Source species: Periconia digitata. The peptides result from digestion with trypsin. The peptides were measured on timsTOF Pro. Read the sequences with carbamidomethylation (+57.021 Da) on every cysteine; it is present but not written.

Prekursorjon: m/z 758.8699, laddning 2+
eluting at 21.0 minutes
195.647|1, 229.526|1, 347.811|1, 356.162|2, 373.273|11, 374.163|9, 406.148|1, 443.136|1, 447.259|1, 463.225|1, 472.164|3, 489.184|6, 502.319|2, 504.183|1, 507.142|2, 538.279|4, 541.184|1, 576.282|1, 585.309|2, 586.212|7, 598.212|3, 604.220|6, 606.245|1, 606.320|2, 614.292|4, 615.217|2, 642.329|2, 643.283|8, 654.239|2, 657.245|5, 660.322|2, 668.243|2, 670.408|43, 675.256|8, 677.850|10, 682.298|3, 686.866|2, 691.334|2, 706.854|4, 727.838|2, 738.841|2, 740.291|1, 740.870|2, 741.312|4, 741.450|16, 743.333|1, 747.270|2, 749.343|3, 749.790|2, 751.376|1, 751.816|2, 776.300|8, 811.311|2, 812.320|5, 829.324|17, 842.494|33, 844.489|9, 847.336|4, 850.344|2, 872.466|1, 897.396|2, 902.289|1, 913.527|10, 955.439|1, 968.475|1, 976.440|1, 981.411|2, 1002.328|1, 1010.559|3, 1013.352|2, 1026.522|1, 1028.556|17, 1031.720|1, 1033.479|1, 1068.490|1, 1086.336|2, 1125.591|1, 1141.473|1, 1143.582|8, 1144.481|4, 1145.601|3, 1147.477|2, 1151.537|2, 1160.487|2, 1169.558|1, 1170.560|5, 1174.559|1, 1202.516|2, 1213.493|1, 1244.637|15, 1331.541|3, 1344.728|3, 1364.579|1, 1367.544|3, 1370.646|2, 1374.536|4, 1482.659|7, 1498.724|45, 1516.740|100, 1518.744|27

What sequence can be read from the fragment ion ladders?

The 2+ precursor at m/z 758.8699 corresponds to a neutral mass of 1515.725 Da.

The y series goes from the C-terminus, and its starting value is water plus a proton (19.018):
y? 373.273: +354.255 = a stretch of undetermined residues
y? 502.319: +129.046 = E
y? 670.408: +168.089 = possibly A + P (order not shown)
y? 741.450: +71.042 = A
y? 842.494: +101.044 = T
y? 913.527: +71.033 = A
y? 1028.556: +115.029 = D
y? 1143.582: +115.026 = D
y? 1244.637: +101.055 = T
Going from the last y ion to the whole peptide (MH+): 272.10 = a stretch of undetermined residues

b series (read from the N-terminus; start 1.007, a proton):
b? 374.163: +373.156 = a stretch of undetermined residues
b? 489.184: +115.021 = D
b? 604.220: +115.036 = D
b? 675.256: +71.036 = A
b? 776.300: +101.044 = T
b? 847.336: +71.036 = A
b? 1144.481: +297.145 = a stretch of undetermined residues
b? 1370.646: +226.165 = a mass that would fit L/I + L/I
Gap between the last b ion and the whole peptide (MH+, less water): 128.08 = K

Combined: <gap 272.10>TDDATA<gap 168.089>E<gap 226.165>K. These steps give only the mass of each gap.

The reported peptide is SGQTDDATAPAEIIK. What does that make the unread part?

SGQ accounts for the 272.10 gap (calc. 272.112).
PA accounts for the 168.089 gap (calc. 168.090).
II accounts for the 226.165 gap (calc. 226.168).
The peptide's calculated mass is 1515.742 Da.

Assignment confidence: 99%
Peak labels: 1516.74 prec | 670.41 y6 | 842.49 y8 | 829.32 b9-H2O | 1028.56 y10 | 741.45 y7 | 1244.64 y12 | 373.27 y3 | 677.85 y13-H2O 2+ | 913.53 y9 | 374.16 b4 | 1143.58 y11 | 675.26 b7 | 776.30 b8 | 586.21 b6-H2O | 489.18 b5 | 604.22 b6 | 657.25 b7-H2O | 1144.48 b12 | 847.34 b9 | 706.85 y14-NH3 2+ | 472.16 b5-NH3 | 1010.56 y10-H2O | 356.16 b4-H2O | 502.32 y4 | 1370.65 b14 | 1125.59 y11-H2O